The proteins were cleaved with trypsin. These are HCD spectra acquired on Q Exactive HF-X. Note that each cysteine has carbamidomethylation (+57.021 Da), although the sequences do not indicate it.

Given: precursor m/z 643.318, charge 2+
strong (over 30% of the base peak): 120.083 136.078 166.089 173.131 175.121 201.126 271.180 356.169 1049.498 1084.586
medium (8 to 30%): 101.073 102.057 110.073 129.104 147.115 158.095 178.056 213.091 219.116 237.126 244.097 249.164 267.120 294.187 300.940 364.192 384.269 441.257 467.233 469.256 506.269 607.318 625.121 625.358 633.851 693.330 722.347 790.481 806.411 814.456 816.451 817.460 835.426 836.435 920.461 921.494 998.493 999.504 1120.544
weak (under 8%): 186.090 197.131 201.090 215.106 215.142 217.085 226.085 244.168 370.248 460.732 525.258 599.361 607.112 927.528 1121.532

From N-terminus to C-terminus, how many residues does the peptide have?
Number of residues: 11.

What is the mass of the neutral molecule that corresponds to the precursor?
It comes to 1284.621 Da, via (m/z − 1.00728) × 2.

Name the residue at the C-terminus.
F, that is, phenylalanine.

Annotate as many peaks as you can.
y1 +F at 166.089, y2 +A at 237.126, y6 at 722.347, b2 +SE at 217.085, b4 +LH at 467.233, b6 +PE at 693.330, b7 +I at 806.411, b8 +N at 920.461, b8^2+ at 460.732, b9 +E at 1049.498, b9^2+ at 525.258, b10 +A at 1120.544, y2-H2O at 219.116, Imm-E at 102.057, Imm-H at 110.073, Imm-F at 120.083

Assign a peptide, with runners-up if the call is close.
SELHPEINEAF - high